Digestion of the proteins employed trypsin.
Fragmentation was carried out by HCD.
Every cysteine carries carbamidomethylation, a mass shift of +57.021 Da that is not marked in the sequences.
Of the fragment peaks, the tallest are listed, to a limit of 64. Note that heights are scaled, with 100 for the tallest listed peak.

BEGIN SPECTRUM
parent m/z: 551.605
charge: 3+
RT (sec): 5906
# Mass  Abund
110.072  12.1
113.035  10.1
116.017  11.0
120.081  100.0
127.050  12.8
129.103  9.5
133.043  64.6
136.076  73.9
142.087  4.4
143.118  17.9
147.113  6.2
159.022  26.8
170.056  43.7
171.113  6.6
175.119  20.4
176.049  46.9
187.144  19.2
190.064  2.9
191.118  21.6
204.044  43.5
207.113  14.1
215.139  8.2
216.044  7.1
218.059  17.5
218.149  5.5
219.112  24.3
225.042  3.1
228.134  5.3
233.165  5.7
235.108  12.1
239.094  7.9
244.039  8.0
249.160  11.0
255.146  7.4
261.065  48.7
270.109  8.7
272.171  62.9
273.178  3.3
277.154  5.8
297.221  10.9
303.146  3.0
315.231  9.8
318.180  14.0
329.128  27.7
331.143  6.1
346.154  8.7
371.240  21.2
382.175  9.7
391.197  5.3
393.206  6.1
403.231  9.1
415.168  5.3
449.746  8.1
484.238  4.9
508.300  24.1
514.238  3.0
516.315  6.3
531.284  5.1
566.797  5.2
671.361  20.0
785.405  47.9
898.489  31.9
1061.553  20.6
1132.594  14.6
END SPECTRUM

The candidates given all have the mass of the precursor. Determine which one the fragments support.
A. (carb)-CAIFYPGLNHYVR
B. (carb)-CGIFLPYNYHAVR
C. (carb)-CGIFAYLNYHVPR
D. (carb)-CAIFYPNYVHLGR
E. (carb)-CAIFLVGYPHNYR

The answer is C, (carb)-CGIFAYLNYHVPR. Counting the matched b and y ions gives 2 for A, 5 for B, 15 for C, 2 for D and 2 for E.

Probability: 99%
Fragment matches: H immonium (110.07) | F immonium (120.08) | C(cam) immonium (133.04) | Y immonium (136.08) | internal-GI-CO (143.12) | internal-GI (171.11) | y(1) (175.12) | a(1) (176.05) | internal-FA-CO (191.12) | b(1) (204.04) | internal-AY-CO (207.11) | internal-FA (219.11) | internal-LN (228.13) | internal-AY (235.11) | internal-YL-CO (249.16) | y(2)-NH3 (255.15) | b(2) (261.07) | y(2) (272.17) | internal-YL (277.15) | internal-GIF (318.18) | a(3) (346.15) | y(3) (371.24) | internal-FAY (382.18) | internal-YLN (391.20) | y(6) 2+ (393.21) | y(7) 2+ (449.75) | y(4) (508.30) | internal-NYHV (514.24) | y(8) 2+ (531.28) | y(9) 2+ (566.80) | y(5) (671.36) | y(6) (785.41) | y(7) (898.49) | y(8) (1061.55) | y(9) (1132.59)